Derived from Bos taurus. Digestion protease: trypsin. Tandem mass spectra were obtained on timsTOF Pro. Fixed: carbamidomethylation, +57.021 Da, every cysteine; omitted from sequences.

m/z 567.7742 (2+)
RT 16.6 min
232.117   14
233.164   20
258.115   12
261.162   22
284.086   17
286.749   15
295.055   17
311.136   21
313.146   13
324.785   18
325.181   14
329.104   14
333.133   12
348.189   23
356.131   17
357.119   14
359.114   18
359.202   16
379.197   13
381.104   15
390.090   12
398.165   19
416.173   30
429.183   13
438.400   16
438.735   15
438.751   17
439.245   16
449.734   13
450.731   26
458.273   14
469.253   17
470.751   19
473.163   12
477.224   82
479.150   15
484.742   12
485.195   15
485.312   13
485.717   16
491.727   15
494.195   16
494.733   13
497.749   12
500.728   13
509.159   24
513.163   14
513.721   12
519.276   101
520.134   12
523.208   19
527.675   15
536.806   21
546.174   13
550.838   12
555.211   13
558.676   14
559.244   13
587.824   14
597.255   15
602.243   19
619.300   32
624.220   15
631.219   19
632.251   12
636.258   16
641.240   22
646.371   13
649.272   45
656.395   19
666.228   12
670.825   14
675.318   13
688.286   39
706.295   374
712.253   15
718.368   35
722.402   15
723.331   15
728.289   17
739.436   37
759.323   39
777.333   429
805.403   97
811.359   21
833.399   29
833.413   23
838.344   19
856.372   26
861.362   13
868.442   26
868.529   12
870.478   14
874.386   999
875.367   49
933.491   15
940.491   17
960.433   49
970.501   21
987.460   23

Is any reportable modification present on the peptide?
None to report.

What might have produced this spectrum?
{"FLPAGGDENSK": "99%"}

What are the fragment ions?
y3 (348.189), y4 (477.224), y6 (649.272), y7 (706.295), y8 (777.333), y9 (874.386), y10 (987.460), b2 (261.162), y6-NH3 (632.251), y7-H2O (688.286), y8-H2O (759.323), y9-H2O (856.372), y9-NH3²⁺ (429.183), y10-NH3²⁺ (485.717), a2 (233.164), internal PAGGD (398.165)
Probable co-eluting peptide: EAGASVDEVTR (2+), giving b5 (416.173), y5 (619.300), y6 (718.368), y7 (805.403)